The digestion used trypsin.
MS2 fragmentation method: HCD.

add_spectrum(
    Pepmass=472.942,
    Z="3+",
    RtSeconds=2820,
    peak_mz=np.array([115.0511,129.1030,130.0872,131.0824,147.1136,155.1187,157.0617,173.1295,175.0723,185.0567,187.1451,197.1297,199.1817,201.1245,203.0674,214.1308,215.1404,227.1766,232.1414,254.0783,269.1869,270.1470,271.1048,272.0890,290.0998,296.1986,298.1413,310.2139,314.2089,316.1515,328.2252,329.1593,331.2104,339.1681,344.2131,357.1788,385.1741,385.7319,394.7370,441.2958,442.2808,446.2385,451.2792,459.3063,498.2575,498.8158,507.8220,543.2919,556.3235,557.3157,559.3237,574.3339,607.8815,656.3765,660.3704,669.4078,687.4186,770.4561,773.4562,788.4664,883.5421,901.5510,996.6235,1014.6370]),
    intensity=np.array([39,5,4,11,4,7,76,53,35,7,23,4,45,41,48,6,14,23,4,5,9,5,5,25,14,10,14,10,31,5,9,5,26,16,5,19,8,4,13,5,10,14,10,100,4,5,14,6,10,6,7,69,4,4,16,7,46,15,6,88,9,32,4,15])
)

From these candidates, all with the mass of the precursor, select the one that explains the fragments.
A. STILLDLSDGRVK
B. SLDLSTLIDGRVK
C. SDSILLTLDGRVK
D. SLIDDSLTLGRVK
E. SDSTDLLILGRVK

C, SDSILLTLDGRVK.

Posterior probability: 0.99
What each peak is: y1 147.1136, y4 459.3063, y5 574.3339, y6 687.4186, y6^2 344.2131, y7 788.4664, y7^2 394.7370, y8 901.5510, y8^2 451.2792, y9 1014.6370, y9^2 507.8220, y11^2 607.8815, b2 203.0674, b3 290.0998, y1-H2O 129.1030, y1-NH3 130.0872, y4-H2O 441.2958, y4-NH3 442.2808, y5-H2O 556.3235, y6-H2O 669.4078, y7-H2O 770.4561, y7-H2O^2 385.7319, y8-H2O 883.5421, y9-H2O 996.6235, y9-H2O^2 498.8158, b2-H2O 185.0567, b3-H2O 272.0890, b4-H2O 385.1741, b5-H2O 498.2575, a2 175.0723, int(SI-CO) 173.1295, int(LT-CO) 187.1451, int(LT-H2O) 197.1297, int(IL-CO) 199.1817, int(SI) 201.1245, int(GR) 214.1308, int(LT) 215.1404, int(IL) 227.1766, int(SIL-H2O) 296.1986, int(DSI-H2O) 298.1413, int(LLT-H2O) 310.2139, int(SIL) 314.2089, int(DSI) 316.1515, int(LLT) 328.2252, int(DGR) 329.1593